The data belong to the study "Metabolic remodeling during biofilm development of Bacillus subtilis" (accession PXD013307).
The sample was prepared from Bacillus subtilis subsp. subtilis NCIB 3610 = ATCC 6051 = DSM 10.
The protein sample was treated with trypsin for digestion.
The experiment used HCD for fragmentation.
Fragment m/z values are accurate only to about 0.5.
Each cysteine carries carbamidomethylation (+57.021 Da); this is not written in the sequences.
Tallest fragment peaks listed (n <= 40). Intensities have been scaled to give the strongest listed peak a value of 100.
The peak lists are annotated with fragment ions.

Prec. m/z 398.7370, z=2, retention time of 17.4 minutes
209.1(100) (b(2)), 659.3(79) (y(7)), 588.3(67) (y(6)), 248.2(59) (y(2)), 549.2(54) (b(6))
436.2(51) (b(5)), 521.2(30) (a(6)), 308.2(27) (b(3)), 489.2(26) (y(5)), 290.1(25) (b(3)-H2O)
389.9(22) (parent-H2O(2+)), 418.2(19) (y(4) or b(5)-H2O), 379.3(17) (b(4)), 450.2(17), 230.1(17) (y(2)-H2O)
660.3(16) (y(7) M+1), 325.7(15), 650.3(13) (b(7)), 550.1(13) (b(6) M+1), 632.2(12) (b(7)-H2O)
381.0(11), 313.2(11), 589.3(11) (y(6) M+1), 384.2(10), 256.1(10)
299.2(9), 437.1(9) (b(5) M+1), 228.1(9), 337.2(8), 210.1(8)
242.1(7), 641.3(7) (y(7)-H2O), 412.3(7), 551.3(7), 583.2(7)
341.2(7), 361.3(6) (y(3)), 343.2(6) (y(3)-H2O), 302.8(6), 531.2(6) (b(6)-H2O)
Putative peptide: HAVAGLTK - 99%
Modifications: none
Calculated monoisotopic mass: 795.4603 Da
Bond coverage: 7 of 7
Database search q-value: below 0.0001
Residues the ladder does not order: none